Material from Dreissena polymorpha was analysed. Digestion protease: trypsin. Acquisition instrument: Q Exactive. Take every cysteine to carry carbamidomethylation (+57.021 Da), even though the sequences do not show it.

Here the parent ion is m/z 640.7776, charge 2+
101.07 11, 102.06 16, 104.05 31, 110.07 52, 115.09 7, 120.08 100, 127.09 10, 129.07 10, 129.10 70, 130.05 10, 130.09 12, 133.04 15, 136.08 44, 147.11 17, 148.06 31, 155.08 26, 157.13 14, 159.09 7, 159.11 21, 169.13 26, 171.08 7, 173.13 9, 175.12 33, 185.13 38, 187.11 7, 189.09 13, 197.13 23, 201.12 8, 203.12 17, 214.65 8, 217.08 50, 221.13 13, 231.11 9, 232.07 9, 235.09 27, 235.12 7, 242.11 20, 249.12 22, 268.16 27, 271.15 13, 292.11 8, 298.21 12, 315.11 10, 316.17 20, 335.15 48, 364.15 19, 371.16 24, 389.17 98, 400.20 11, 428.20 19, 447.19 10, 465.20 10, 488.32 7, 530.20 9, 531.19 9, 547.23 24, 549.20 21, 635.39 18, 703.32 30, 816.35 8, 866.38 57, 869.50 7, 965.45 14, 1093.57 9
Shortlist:
#1 TDFTPVACPGSE, probability 0.99
Formula: C54H81N13O21S
Calculated mass: 1279.5391 Da
Error: +1.2 ppm
Bonds covered: 8 of 11
Observed mass: 1279.541 Da
Cleavage: one end was not made by the enzyme
Labelled peaks:
mz,ion
102.06,immonium E
120.08,immonium F
130.05,y(1)-H2O
133.04,immonium C(cam)
148.06,y(1)
189.09,a(2)
217.08,b(2)
235.09,y(2)
242.11,internal PGS
268.16,internal PVA
292.11,y(3)
315.11,internal CPG
364.15,b(3)
371.16,y(4)-H2O
389.17,y(4)
428.20,internal PVAC
447.19,b(4)-H2O
465.20,b(4)
531.19,y(5)-H2O
549.20,y(5)
816.35,y(8)